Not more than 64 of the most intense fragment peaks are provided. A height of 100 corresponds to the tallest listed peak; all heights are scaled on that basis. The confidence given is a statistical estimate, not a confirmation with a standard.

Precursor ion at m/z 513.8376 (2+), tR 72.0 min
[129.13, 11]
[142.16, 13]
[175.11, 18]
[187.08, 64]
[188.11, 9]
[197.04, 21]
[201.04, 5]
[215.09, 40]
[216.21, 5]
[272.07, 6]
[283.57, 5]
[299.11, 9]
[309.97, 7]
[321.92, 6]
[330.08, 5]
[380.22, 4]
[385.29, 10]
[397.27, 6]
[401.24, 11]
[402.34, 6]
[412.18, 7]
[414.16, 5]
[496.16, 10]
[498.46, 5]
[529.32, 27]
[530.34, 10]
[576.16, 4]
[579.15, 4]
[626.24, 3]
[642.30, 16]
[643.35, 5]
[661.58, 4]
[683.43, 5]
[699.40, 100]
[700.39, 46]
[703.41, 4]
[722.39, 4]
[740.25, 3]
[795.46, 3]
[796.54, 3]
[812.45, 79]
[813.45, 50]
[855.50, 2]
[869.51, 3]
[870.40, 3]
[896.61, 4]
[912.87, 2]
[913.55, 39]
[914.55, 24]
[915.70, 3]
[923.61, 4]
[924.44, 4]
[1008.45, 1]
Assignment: ITIGIQLLR (99%)
Precursor error: +0.9 ppm; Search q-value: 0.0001; Precursor neutral mass: 1025.661 Da; Residues whose order the peaks leave open: none
Peak identities: 175.11 y1, 187.08 a2, 197.04 b2-H2O, 215.09 b2, 321.92 y5(2+), 385.29 b4, 401.24 y3, 529.32 y4, 530.34 y4 iso1, 626.24 b6, 642.30 y5, 643.35 y5 iso1, 699.40 y6, 700.39 y6 iso1, 722.39 b7-NH3, 795.46 y7-NH3, 812.45 y7, 813.45 y7 iso1, 896.61 y8-NH3, 913.55 y8, 914.55 y8 iso1

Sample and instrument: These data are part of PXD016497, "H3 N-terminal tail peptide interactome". This sample is of Xenopus laevis origin. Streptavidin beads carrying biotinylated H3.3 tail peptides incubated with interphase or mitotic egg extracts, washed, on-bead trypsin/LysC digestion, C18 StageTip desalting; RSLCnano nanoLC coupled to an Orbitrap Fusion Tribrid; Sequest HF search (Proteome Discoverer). The protease here was trypsin. Fragmentation technique: HCD. Fragment tolerance: 0.5 m/z.